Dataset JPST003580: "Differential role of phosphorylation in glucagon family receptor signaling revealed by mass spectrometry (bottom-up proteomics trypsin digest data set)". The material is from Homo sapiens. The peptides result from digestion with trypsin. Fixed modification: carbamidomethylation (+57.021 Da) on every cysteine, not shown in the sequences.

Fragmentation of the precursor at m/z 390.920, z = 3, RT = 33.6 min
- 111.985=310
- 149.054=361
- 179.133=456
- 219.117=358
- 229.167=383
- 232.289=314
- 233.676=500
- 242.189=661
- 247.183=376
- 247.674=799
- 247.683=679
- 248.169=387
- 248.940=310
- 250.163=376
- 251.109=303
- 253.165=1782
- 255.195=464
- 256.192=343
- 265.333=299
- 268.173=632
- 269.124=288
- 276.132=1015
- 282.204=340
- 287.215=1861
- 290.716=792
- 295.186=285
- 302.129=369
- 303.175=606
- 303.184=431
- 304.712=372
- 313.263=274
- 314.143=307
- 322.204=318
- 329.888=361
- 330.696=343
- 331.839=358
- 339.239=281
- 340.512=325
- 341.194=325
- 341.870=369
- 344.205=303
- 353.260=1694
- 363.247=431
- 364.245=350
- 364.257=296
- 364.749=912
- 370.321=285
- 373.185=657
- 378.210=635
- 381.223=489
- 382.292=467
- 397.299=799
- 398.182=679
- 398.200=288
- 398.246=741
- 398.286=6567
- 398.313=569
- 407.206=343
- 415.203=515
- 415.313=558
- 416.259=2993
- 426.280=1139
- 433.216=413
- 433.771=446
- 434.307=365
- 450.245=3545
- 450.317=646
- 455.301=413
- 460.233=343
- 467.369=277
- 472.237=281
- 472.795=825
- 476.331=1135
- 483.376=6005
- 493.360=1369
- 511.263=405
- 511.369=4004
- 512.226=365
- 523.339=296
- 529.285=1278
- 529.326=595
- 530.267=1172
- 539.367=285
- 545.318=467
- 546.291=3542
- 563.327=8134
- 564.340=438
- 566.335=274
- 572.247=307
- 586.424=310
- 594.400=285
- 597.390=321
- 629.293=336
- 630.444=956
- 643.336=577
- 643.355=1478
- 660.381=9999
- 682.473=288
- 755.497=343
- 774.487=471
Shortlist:
#1 RKLLAEVTLK, probability 0.40
#2 anything else, probability 0.60
Precursor neutral mass: 1169.738 Da
Fragment assignments: b4-18^2+ at 247.183, b4-17^2+ at 247.674, b4^2+ at 256.192, b2-17 at 268.173, y5^2+ at 295.186, y6^2+ at 330.696, b3 at 398.286, a4 at 483.376, b4-18 at 493.360, b4 at 511.369, y6-17 at 643.355, y6 at 660.381